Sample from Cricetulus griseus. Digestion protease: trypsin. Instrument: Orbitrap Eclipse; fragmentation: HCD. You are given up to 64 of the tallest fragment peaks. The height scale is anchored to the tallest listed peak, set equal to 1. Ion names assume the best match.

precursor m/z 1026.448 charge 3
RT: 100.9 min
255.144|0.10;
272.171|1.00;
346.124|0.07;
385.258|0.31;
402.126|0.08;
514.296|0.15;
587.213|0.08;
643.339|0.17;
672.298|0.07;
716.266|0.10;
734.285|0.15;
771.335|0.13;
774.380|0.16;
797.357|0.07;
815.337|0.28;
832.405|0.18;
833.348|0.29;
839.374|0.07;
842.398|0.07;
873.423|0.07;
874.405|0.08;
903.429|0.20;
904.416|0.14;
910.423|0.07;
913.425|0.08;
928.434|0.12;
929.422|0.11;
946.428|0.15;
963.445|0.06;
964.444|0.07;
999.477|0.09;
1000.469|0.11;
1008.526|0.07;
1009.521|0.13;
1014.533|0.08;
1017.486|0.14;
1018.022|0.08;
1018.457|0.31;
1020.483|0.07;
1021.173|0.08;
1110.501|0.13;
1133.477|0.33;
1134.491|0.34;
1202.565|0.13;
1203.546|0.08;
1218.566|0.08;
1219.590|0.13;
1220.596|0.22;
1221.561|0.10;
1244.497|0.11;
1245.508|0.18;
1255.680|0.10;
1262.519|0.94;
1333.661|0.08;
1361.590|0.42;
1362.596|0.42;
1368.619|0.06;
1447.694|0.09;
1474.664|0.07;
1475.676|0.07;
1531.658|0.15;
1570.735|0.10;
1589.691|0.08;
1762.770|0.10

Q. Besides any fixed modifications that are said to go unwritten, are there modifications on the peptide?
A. No.

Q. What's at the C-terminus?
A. It is arginine (R).

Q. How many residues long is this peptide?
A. A total of 28 residues.

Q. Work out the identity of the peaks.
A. y2-NH3 (255.144) | y2 (272.171) | int TED (346.124) | y3 (385.258) | int NGDD (402.126) | y4 (514.296) | y5 (643.339) | y11-H2O^2 (672.298) | b7-H2O (716.266) | b7 (734.285) | y6 (774.380) | b8-H2O (815.337) | b8 (833.348) | y7 (903.429) | b9-H2O (928.434) | b9 (946.428) | b10-H2O (999.477) | b10 (1017.486) | y8 (1018.457) | y9 (1133.477) | b12 (1202.565) | y10-H2O (1244.497) | y10-NH3 (1245.508) | y10 (1262.519) | y11 (1361.590) | y11 isotope (1362.596) | y12 (1474.664) | y12 isotope (1475.676) | y13 (1589.691)

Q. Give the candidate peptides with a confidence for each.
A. TASETEDVIANANGDDLVEDDEMEEIPR
Probability: 99%